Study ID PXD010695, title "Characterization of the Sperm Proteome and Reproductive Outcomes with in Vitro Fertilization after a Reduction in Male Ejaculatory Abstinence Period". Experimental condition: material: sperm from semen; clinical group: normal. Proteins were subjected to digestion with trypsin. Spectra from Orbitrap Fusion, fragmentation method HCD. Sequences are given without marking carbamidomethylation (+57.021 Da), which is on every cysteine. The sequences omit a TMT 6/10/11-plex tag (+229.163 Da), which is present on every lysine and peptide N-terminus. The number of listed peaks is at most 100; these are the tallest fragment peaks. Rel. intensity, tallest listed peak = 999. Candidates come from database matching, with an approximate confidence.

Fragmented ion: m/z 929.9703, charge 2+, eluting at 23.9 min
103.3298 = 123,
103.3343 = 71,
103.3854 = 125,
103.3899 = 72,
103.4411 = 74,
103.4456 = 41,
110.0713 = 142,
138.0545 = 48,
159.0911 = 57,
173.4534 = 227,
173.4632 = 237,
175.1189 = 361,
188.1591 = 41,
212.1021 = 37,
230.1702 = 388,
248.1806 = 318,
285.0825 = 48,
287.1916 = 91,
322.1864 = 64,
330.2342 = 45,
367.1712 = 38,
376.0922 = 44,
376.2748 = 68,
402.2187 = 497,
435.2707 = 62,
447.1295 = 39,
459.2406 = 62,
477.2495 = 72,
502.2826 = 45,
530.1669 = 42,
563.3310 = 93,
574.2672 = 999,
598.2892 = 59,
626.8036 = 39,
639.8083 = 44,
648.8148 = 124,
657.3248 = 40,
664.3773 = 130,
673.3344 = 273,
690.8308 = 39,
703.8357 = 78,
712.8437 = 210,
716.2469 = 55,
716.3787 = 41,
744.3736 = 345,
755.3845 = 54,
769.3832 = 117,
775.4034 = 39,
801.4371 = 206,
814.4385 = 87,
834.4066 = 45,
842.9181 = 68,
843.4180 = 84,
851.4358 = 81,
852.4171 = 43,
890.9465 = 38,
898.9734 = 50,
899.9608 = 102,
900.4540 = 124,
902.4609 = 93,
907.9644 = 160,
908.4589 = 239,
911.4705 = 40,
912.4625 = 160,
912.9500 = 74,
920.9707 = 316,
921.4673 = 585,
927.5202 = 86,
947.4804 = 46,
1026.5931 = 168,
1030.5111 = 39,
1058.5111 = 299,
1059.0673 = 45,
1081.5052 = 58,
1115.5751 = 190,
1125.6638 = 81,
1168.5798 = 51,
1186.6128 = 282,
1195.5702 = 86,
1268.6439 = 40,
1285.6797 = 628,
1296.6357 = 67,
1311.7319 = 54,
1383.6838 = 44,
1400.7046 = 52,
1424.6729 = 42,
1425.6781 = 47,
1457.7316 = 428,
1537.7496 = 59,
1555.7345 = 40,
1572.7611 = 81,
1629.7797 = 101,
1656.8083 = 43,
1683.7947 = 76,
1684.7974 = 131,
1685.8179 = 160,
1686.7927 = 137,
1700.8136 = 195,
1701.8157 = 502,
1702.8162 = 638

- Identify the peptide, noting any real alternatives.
  1) GDGDVAWQHTQLFR (very strong, 99%)

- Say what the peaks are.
  175.1189	y1 +R
322.1864	y2 +F
435.2707	y3 +L
563.3310	y4 +Q
664.3773	y5 +T
801.4371	y6 +H
1115.5751	y8 +WQ
1186.6128	y9 +A
1285.6797	y10 +V
1400.7046	y11 +D
1457.7316	y12 +G
1572.7611	y13 +D
287.1916	b1 +G
402.2187	b2 +D
459.2406	b3 +G
574.2672	b4 +D
673.3344	b5 +V
744.3736	b6 +A
1058.5111	b8 +WQ
1195.5702	b9 +H
598.2892	b9 2+
648.8148	b10 2+ +T
1424.6729	b11 +Q
712.8437	b11 2+
1537.7496	b12 +L
769.3832	b12 2+
842.9181	b13 2+ +F
912.4625	y7-NH3
1268.6439	y10-NH3
1383.6838	y11-NH3
1555.7345	y13-NH3
639.8083	b10-H2O 2+
703.8357	b11-H2O 2+
834.4066	b13-NH3 2+
716.3787	a6
1030.5111	a8
920.9707	p-H2O 2+
921.4673	p-NH3 2+
367.1712	int(QHT)
110.0713	H immonium
159.0911	W immonium
230.1702	tag ion
843.4180	b13 2+ isotope
1425.6781	b11 isotope

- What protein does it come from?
  Peptide-N(4)-(N-acetyl-beta-glucosaminyl)asparagine amidase (NGLY1, Q96IV0), residues 621 to 634.

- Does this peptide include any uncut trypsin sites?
  None.

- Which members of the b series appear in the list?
  b1, b2, b3, b4, b5, b6, b8, b9, b10, b11, b12 and b13.